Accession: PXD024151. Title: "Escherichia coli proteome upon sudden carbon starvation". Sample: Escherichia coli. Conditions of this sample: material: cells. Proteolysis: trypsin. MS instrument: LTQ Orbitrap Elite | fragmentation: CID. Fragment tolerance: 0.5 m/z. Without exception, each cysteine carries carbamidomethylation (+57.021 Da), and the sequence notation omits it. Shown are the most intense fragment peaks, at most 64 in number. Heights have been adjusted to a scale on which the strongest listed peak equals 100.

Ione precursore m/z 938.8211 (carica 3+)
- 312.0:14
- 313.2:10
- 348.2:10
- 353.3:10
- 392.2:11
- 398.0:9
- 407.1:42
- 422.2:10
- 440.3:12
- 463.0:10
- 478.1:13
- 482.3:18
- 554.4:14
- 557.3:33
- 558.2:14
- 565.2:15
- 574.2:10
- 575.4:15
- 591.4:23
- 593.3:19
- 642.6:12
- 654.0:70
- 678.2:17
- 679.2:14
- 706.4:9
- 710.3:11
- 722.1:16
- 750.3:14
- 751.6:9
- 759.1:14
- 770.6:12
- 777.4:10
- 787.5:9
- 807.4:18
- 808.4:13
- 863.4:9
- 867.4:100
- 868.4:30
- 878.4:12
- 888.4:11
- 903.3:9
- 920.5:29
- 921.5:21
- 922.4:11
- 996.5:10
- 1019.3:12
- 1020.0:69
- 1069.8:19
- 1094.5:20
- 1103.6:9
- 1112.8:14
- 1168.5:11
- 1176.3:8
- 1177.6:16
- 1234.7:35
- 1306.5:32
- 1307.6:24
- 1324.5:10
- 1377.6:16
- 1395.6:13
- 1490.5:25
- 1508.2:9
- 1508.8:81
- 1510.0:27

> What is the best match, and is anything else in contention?
#1 AIYDQSVESDSSLIPDVKPNVPWVR (prob. 99%)

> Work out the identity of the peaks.
867.4 y7
1508.8 b14
654.0 y11^2+
1020.0 y18^2+
557.3 y4
1306.5 y11
868.4 y7 isotope
1510.0 b14 isotope
1307.6 y11 isotope
591.4 b5
1094.5 y9
678.2 b6
1377.6 b13-H2O
1112.8 y20^2+
558.2 y4 isotope
1395.6 b13
770.6 y6
888.4 b8-H2O
710.3 y12^2+
348.2 b3
463.0 b4
574.2 b5-NH3
777.4 b7